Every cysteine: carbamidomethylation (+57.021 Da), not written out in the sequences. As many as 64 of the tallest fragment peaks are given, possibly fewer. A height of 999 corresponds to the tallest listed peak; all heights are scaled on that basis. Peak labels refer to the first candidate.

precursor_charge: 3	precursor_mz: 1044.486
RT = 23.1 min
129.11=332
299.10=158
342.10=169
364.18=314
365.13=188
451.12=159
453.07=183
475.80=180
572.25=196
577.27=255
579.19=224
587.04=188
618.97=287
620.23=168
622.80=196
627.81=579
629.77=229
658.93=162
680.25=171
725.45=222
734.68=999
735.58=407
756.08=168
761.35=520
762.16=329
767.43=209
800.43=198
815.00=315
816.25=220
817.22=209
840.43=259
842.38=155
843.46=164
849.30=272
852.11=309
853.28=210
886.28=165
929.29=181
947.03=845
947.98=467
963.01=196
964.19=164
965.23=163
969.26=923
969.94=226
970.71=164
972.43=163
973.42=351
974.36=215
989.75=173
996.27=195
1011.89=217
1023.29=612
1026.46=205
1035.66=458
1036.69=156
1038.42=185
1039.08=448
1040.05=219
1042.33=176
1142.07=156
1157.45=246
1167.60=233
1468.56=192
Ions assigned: b3 364.18, b4 451.12, y14 3+ 577.27, b5 579.19, y10 2+ 629.77, y12 2+ 734.68, y19 3+ 756.08, y13 2+ 800.43, y6 840.43, b8-NH3 849.30, y22 3+ 852.11, y25 3+ 969.26, a10 1026.46, parent-H2O 3+ 1038.42, y8 1042.33, y9 1157.45, y12 1468.56
Top hit: ILHSQSSLGMTTM(+15.99)EMPLTDSDKLCTYR
Match confidence: 0.45
Competing matches: ILHSQSSLGM(+15.99)TTMEMPLTDSDKLCTYR [0.35]; ILHSQSSLGMTTMEM(+15.99)PLTDSDKLCTYR [0.10]
Same sequence; the site is what is uncertain.
From protein: Integrator complex subunit 2 (IntS2, Q9VX31)
Location: 1052-1078
Measured neutral mass: 3130.436 Da

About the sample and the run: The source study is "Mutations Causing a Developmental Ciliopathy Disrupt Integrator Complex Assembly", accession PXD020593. Species in the dataset: Drosophila melanogaster and Homo sapiens. The study identifies INTS13 germline variants in families with an oral-facial-digital ciliopathy and tests how they affect Integrator complex assembly. These runs are affinity pull-downs from nuclear extracts of S2 cells expressing tagged wild-type INTS13, the two patient-derived INTS13 variants, or INTS15, compared with control pull-downs, to identify co-purifying Integrator subunits. Digested with trypsin. Run on Orbitrap Fusion. Fragment masses are of low resolution, good to about 0.5 m/z.